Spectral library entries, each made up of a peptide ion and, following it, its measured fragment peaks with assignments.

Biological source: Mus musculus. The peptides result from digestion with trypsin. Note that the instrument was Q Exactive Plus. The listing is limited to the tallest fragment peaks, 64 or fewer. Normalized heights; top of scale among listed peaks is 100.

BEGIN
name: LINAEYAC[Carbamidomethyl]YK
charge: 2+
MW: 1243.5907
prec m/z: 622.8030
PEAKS
(86.097, 100) "immonium L/I";
(87.055, 4) "immonium N";
(101.072, 5);
(102.055, 9) "immonium E";
(104.053, 4);
(110.072, 11);
(120.081, 17);
(128.107, 4);
(129.065, 3);
(129.102, 18) "y1-H2O";
(130.086, 8) "y1-NH3";
(131.118, 3);
(133.043, 6) "immonium C(cam)";
(136.075, 9) "immonium Y";
(147.112, 17) "y1";
(158.092, 7) "int(NA-CO)";
(159.076, 3);
(175.119, 9);
(183.112, 3);
(186.087, 10) "int(NA)";
(199.180, 74) "a2";
(201.123, 12);
(205.097, 4);
(213.086, 3);
(218.149, 5);
(221.128, 23);
(227.175, 20) "b2";
(228.134, 6) "int(IN)";
(229.118, 3);
(235.083, 6);
(242.149, 7);
(249.123, 12);
(252.109, 8);
(260.196, 3);
(274.186, 5);
(289.185, 4);
(299.171, 4) "int(INA)";
(310.174, 6) "y2";
(315.128, 7) "int(NAE)";
(334.139, 6);
(341.218, 9) "b3";
(347.227, 6);
(364.148, 4) "int(AEY)";
(395.137, 5) "int(YAC[Carbamidomethyl])";
(405.176, 3);
(418.265, 5);
(470.206, 17) "y3";
(479.199, 3);
(541.242, 14) "y4";
(549.228, 3);
(566.229, 6);
(573.324, 3);
(704.305, 20) "y5";
(724.298, 3);
(775.406, 3);
(815.336, 3) "y6-H2O";
(833.348, 15) "y6";
(862.437, 3);
(863.444, 5);
(896.414, 5);
(904.384, 16) "y7";
(992.494, 11);
(1001.374, 6);
(1018.426, 35) "y8"
END
Match probability: 99%

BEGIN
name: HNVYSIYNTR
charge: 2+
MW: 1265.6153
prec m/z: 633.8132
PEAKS
(98.634, 7);
(101.071, 25);
(102.055, 8);
(110.071, 92) "immonium H";
(120.081, 12);
(129.102, 39);
(130.086, 7);
(136.076, 36) "immonium Y";
(147.112, 34);
(155.081, 9);
(175.118, 23) "y1";
(183.149, 7);
(215.139, 9);
(228.134, 8);
(235.079, 7) "b2-NH3";
(244.164, 44);
(252.108, 32) "b2";
(283.140, 8);
(341.217, 100);
(351.178, 8) "b3";
(398.165, 10);
(615.308, 7);
(753.394, 9) "y6";
(870.444, 13);
(899.388, 10);
(916.450, 12) "y7";
(927.403, 23);
(985.464, 13);
(1015.509, 31) "y8";
(1129.555, 19) "y9";
(1170.538, 12)
END
Match probability: 99%

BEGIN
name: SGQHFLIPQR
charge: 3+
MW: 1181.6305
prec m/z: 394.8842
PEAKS
(84.045, 5) "immonium Q-NH3";
(84.081, 14);
(86.097, 100) "immonium L/I";
(97.065, 3);
(101.071, 5) "immonium Q";
(102.055, 4);
(109.064, 3);
(110.071, 10) "immonium H";
(115.075, 4);
(118.086, 2);
(120.081, 17) "immonium F";
(123.080, 4);
(128.107, 5);
(129.102, 14);
(130.065, 2);
(130.086, 7);
(136.075, 20);
(143.117, 3);
(146.081, 3);
(147.113, 12);
(155.118, 3);
(158.092, 1) "y1-NH3";
(162.090, 3);
(175.119, 23) "y1";
(185.164, 14);
(187.144, 14);
(200.618, 5) "y3^2";
(213.159, 3);
(215.138, 9);
(226.118, 4) "int(PQ)";
(235.144, 20);
(244.164, 5);
(258.144, 1);
(263.139, 4);
(274.187, 6);
(286.148, 2) "y2-NH3";
(294.181, 6);
(303.177, 7) "y2";
(313.160, 3);
(321.671, 6);
(361.242, 3);
(376.212, 5);
(381.214, 1);
(382.217, 3) "y3-H2O";
(383.203, 4) "y3-NH3";
(389.213, 4);
(400.229, 54) "y3";
(410.177, 3) "b4";
(432.257, 6);
(478.238, 5);
(513.313, 4) "y4";
(529.249, 6) "a5";
(544.276, 3);
(545.277, 6);
(557.243, 11) "b5";
(559.347, 2);
(573.377, 4);
(577.318, 12);
(626.397, 2) "y5";
(642.331, 4) "a6";
(670.328, 13) "b6";
(674.327, 6);
(676.379, 4);
(773.462, 3) "y6"
END
Match probability: 99%

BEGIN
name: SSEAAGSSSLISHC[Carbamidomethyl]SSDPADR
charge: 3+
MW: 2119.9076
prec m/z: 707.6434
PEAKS
(147.076, 10) "a2";
(157.061, 16) "b2-H2O";
(157.098, 2);
(173.092, 3) "int(EA-CO)";
(175.071, 14) "b2";
(175.119, 25) "y1";
(183.077, 3) "int(EA-H2O)";
(183.114, 1) "int(SL-H2O)";
(199.071, 8) "int(SE-H2O)";
(200.103, 2) "int(AAG)";
(201.087, 9) "int(EA)";
(201.123, 5) "int(SL)";
(216.099, 3) "int(AGS)";
(217.081, 9) "int(SE)";
(228.097, 2);
(254.113, 2) "int(EAA-H2O)";
(258.108, 2);
(262.151, 3);
(268.092, 2);
(270.109, 3) "int(SEA-H2O)";
(272.125, 2) "int(EAA)";
(286.103, 34) "b3-H2O";
(288.118, 8) "int(SEA)";
(288.149, 2);
(298.104, 2);
(304.114, 19) "b3";
(311.135, 3);
(341.145, 2);
(347.153, 2) "a4";
(357.140, 10) "b4-H2O";
(372.188, 2);
(375.151, 13) "b4";
(401.166, 6);
(410.166, 3);
(428.177, 3) "b5-H2O";
(446.191, 3) "b5";
(458.236, 100) "y4";
(467.223, 2);
(503.240, 2);
(566.226, 3) "y10^2";
(587.189, 2);
(622.770, 3) "y11^2";
(626.355, 2);
(660.297, 3) "y6";
(674.217, 6);
(747.326, 8) "y7";
(766.340, 2) "y14^2";
(838.367, 14) "y16^2";
(873.887, 7) "y17^2";
(900.409, 2) "y18-H2O^2";
(907.359, 17) "y8";
(909.404, 3) "y18^2";
(1014.519, 2);
(1044.414, 15) "y9";
(1074.462, 2);
(1131.443, 30) "y10";
(1218.510, 12);
(1244.538, 12) "y11";
(1289.544, 10);
(1357.634, 3) "y12";
(1360.577, 6)
END
Match probability: 99%